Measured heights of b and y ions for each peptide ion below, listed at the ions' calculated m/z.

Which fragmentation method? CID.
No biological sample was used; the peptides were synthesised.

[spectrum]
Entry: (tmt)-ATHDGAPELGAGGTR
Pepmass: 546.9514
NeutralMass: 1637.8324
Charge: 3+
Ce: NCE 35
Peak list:
270.161|3 (b3^2)
301.207|1 (b1)
327.674|12 (b4^2)
333.188|2 (y3)
356.185|45 (b5^2)
390.210|8 (y4)
391.703|57 (b6^2)
402.255|2 (b2)
429.227|100 (y9^2)
440.230|4 (b7^2)
461.247|7 (y5)
464.746|2 (y10^2)
504.751|35 (b8^2)
518.268|37 (y6)
539.314|5 (b3)
561.293|25 (b9^2)
589.804|12 (b10^2)
625.322|10 (b11^2)
631.352|21 (y7)
653.833|2 (b12^2)
654.341|4 (b4)
682.344|1 (b13^2)
711.362|2 (b5)
760.395|6 (y8)
782.399|51 (b6)
857.448|39 (y9)
928.485|1 (y10)
985.506|3 (y11)

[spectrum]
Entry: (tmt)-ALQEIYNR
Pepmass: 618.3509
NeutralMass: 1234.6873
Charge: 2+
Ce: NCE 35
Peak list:
175.119|4 (y1)
289.162|3 (y2)
301.207|29 (b1)
414.291|23 (b2)
452.225|10 (y3)
542.350|23 (b3)
565.309|67 (y4)
671.393|100 (b4)
694.352|14 (y5)
784.477|68 (b5)
822.410|21 (y6)
935.495|34 (y7)
947.540|32 (b6)
1061.583|33 (b7)

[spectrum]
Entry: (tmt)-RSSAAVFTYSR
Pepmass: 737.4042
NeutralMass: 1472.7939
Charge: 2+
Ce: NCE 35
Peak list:
262.151|3 (y2)
337.169|3 (y5^2)
351.708|3 (b5^2)
386.271|22 (b1)
401.243|7 (b6^2)
422.222|4 (y7^2)
425.214|5 (y3)
457.740|3 (y8^2)
473.303|7 (b2)
474.777|26 (b7^2)
501.256|6 (y9^2)
525.301|30 (b8^2)
526.262|7 (y4)
544.772|8 (y10^2)
560.335|6 (b3)
606.832|19 (b9^2)
631.372|15 (b4)
650.348|55 (b10^2)
673.330|58 (y5)
702.410|26 (b5)
772.399|10 (y6)
801.478|25 (b6)
843.436|9 (y7)
914.473|12 (y8)
948.546|24 (b7)
1001.505|23 (y9)
1049.594|14 (b8)
1088.537|100 (y10)
1212.657|16 (b9)
1299.689|50 (b10)

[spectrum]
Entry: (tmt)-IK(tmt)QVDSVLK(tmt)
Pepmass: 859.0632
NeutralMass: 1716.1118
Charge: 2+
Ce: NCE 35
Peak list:
343.254|4 (b1)
376.276|26 (y1)
464.323|1 (b4^2)
489.360|18 (y2)
521.837|9 (b5^2)
565.353|5 (b6^2)
588.428|5 (y3)
614.887|5 (b7^2)
671.429|8 (b8^2)
675.460|88 (y4)
687.940|19 (y8^2)
700.512|61 (b2)
790.487|13 (y5)
828.571|17 (b3)
889.556|7 (y6)
927.639|10 (b4)
1017.614|11 (y7)
1042.666|100 (b5)
1129.698|7 (b6)
1228.767|15 (b7)
1341.851|21 (b8)
1374.872|9 (y8)

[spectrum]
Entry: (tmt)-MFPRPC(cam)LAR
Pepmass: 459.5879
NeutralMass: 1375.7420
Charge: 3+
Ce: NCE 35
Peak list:
175.119|17 (y1)
246.156|2 (y2)
260.139|1 (y4^2)
308.665|19 (y5^2)
359.240|42 (y3)
361.211|16 (b1)
381.220|56 (b4^2)
386.716|4 (y6^2)
429.747|16 (b5^2)
435.242|12 (y7^2)
508.279|60 (b2)
509.762|32 (b6^2)
519.271|9 (y4)
566.304|28 (b7^2)
601.822|100 (b8^2)
605.332|2 (b3)
616.324|79 (y5)
761.433|4 (b4)

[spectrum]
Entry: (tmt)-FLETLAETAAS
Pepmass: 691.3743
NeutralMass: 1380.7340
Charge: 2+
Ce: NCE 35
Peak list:
549.251|25 (y6)
833.497|75 (b5)
904.534|50 (b6)
1033.577|100 (b7)
1134.624|50 (b8)
1205.661|25 (b9)

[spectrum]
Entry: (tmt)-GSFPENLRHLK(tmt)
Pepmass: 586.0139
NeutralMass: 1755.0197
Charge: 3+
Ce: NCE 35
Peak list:
287.192|3 (b1)
313.713|16 (y3^2)
374.224|6 (b2)
376.276|74 (y1)
391.764|6 (y4^2)
448.306|7 (y5^2)
489.360|29 (y2)
505.327|54 (y6^2)
521.292|25 (b3)
565.811|100 (b8^2)
618.345|20 (b4)
626.419|42 (y3)
634.341|14 (b9^2)
690.883|17 (b10^2)
691.909|19 (y9^2)
735.425|10 (y10^2)
747.387|32 (b5)
782.520|3 (y4)
861.430|7 (b6)
974.514|4 (b7)
1009.647|1 (y6)
1130.616|1 (b8)

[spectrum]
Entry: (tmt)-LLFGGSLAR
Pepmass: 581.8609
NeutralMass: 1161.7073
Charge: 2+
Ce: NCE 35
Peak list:
175.119|9 (y1)
246.156|2 (y2)
343.254|36 (b1)
354.195|1 (y7^2)
359.240|4 (y3)
410.737|4 (y8^2)
446.272|6 (y4)
456.338|25 (b2)
503.294|13 (y5)
560.315|100 (y6)
603.407|10 (b3)
660.428|4 (b4)
707.383|35 (y7)
717.450|7 (b5)
804.482|19 (b6)
820.468|59 (y8)
917.566|17 (b7)
988.603|22 (b8)

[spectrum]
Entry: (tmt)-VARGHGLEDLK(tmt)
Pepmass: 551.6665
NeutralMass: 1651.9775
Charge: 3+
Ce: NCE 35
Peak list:
245.184|4 (y2^2)
278.692|3 (b3^2)
307.203|2 (b4^2)
329.239|3 (b1)
367.218|9 (y4^2)
375.732|3 (b5^2)
376.276|17 (y1)
400.276|2 (b2)
404.243|4 (b6^2)
452.271|9 (y6^2)
460.785|3 (b7^2)
489.360|75 (y2)
520.801|10 (y7^2)
525.306|29 (b8^2)
556.377|2 (b3)
582.820|100 (b9^2)
604.387|15 (y3)
613.398|3 (b4)
627.362|2 (y9^2)
639.362|7 (b10^2)
662.880|9 (y10^2)
733.429|19 (y4)
750.457|51 (b5)
807.479|2 (b6)
846.513|4 (y5)
903.535|7 (y6)
1040.594|1 (y7)
1049.605|1 (b8)
1097.615|1 (y8)
1164.632|3 (b9)

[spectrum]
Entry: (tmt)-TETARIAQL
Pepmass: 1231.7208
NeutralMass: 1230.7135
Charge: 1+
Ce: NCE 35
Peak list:
460.260|14 (b2)
561.308|15 (b3)
600.383|7 (y5)
632.345|22 (b4)
671.420|17 (y6)
772.468|100 (y7)
788.446|48 (b5)
901.530|21 (b6)
972.568|34 (b7)
1100.626|82 (b8)

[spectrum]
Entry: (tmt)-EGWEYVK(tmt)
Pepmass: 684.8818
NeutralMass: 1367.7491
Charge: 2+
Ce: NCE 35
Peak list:
359.213|48 (b1)
376.276|84 (y1)
416.234|24 (b2)
475.344|40 (y2)
505.779|3 (y6^2)
602.314|53 (b3)
638.407|100 (y3)
731.356|95 (b4)
767.450|63 (y4)
894.419|65 (b5)
953.529|22 (y5)
993.488|64 (b6)
1010.551|84 (y6)

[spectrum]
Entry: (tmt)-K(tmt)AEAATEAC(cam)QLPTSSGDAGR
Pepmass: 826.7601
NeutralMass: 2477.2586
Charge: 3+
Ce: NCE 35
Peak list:
303.178|9 (y3)
394.258|5 (b3^2)
424.199|5 (y9^2)
429.776|4 (b4^2)
465.295|5 (b5^2)
475.226|3 (y5)
480.741|2 (y10^2)
515.818|6 (b6^2)
544.770|2 (y11^2)
562.258|4 (y6)
580.340|26 (b7^2)
587.428|1 (b1)
615.858|20 (b8^2)
624.786|3 (y12^2)
649.290|7 (y7)
658.465|1 (b2)
695.874|16 (b9^2)
750.338|6 (y8)
759.903|73 (b10^2)
787.508|3 (b3)
810.868|2 (y16^2)
816.445|56 (b11^2)
847.390|100 (y9)
858.545|2 (b4)
915.495|4 (b13^2)
929.582|3 (b5)
959.011|2 (b14^2)
960.474|16 (y10)
1002.527|2 (b15^2)
1030.630|2 (b6)
1031.038|2 (b16^2)
1088.533|24 (y11)
1124.070|4 (b18^2)
1152.581|2 (b19^2)
1159.672|4 (b7)
1230.709|5 (b8)
1248.564|6 (y12)
1319.601|5 (y13)
1390.740|2 (b9)
1518.799|2 (b10)
1631.883|4 (b11)